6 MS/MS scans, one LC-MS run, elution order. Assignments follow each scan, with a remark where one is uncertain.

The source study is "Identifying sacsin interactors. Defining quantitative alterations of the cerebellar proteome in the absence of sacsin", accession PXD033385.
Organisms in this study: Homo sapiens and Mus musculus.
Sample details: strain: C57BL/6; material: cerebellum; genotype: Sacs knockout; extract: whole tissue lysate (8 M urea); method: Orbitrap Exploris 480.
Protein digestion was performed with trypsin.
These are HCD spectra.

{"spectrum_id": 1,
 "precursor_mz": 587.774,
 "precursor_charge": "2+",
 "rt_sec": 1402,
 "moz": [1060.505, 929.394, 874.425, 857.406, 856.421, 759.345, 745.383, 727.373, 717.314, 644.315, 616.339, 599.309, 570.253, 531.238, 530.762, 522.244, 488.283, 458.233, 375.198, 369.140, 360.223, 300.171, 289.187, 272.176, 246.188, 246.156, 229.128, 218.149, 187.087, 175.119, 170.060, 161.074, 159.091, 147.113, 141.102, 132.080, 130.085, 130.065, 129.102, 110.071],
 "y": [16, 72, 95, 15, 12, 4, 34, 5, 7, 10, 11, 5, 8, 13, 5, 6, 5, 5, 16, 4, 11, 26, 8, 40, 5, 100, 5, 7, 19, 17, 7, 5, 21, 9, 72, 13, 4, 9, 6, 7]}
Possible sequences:
- GMARDWPDAR (0.99)
Matched peaks: 159.09 (Imm-W); 161.07 (a2); 175.12 (y1); 229.13 (y2-NH3); 246.16 (y2); 458.23 (y4); 531.24 (b5); 644.32 (y5); 717.31 (b6); 759.35 (y6); 929.39 (b8)

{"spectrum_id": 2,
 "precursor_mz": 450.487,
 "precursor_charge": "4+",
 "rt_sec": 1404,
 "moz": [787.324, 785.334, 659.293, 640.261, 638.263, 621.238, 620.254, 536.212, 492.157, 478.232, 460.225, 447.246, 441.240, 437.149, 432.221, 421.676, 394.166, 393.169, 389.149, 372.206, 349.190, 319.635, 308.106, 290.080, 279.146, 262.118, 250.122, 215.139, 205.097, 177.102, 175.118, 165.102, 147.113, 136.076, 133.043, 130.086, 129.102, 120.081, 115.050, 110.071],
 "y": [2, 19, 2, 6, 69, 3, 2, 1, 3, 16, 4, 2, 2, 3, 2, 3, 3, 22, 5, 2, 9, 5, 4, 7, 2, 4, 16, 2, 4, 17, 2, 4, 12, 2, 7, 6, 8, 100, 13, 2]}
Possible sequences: no peptide assigned

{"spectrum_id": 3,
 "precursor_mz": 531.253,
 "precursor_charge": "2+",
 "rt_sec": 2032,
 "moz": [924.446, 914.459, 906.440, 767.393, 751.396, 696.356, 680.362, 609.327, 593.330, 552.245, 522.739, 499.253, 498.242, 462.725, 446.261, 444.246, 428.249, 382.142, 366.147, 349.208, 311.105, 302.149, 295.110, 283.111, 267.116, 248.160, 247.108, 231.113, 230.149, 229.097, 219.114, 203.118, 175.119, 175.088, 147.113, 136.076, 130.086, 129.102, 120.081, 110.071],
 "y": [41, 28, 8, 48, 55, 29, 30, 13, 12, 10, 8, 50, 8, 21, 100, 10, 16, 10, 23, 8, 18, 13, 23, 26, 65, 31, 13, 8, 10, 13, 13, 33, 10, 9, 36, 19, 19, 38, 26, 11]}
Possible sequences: not identified

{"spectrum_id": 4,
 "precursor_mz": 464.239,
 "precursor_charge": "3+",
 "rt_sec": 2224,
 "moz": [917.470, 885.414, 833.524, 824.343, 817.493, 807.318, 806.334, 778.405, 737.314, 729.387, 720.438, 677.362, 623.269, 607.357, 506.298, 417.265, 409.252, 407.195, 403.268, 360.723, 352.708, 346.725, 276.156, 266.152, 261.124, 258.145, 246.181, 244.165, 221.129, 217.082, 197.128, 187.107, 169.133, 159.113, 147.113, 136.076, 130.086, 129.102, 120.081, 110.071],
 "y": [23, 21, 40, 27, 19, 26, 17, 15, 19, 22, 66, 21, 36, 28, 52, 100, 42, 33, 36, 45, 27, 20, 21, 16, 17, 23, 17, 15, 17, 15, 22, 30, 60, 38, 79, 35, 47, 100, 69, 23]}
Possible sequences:
- KMDVGGLS[Dehydrated]DPYVK (0.20)
- KMDVGGLSD[Dehydrated]PYVK (0.15)
Matched peaks for the first candidate: 129.10 (y1-H2O); 130.09 (y1-NH3); 136.08 (Imm-Y); 147.11 (y1); 246.18 (y2); 506.30 (y4); 885.41 (b9); 917.47 (y9)

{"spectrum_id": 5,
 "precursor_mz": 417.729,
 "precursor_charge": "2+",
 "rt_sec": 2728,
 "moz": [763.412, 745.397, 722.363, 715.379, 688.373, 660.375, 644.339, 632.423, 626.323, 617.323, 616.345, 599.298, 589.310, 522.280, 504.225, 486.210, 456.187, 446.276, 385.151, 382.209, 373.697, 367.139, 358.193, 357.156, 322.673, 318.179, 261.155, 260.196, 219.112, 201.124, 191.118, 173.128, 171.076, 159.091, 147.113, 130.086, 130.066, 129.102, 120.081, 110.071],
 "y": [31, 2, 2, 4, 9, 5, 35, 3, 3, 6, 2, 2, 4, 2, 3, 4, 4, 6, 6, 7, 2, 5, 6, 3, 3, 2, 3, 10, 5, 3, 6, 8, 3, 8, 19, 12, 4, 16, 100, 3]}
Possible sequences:
- AFST[Dehydrated]WLK (0.65)
- AFS[Dehydrated]TWLK (0.25)
Matched peaks for the first candidate: 120.08 (Imm-F); 129.10 (y1-H2O); 130.09 (y1-NH3); 147.11 (y1); 159.09 (Imm-W); 171.08 (int(ST[Dehydrated])); 191.12 (a2); 219.11 (b2); 260.20 (y2); 357.16 (int(ST[Dehydrated]W)); 373.70 (y6-NH3(2+)); 382.21 (y6(2+)); 446.28 (y3); 504.23 (int(FST[Dehydrated]W)); 616.35 (y5); 745.40 (y6-H2O); 763.41 (y6)

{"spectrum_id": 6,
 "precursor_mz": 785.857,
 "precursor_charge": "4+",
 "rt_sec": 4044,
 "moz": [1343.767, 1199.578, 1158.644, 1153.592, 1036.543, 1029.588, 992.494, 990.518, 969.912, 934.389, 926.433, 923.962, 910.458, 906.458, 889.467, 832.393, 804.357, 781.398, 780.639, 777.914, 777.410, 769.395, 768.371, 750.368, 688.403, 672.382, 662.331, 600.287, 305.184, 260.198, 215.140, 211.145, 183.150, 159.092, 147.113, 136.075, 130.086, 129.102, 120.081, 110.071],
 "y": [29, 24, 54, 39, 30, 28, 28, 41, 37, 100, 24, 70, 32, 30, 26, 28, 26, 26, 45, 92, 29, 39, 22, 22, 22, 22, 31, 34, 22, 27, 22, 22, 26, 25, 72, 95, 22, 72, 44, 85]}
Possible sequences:
- ATASDAAPLQYLAPYSGC[Carbamidomethyl]SMGEYFRDNGK (0.60)
Matched peaks: 120.08 (Imm-F); 129.10 (y1-H2O); 130.09 (y1-NH3); 136.08 (Imm-Y); 147.11 (y1); 934.39 (y16(2+)); 969.91 (y17(2+))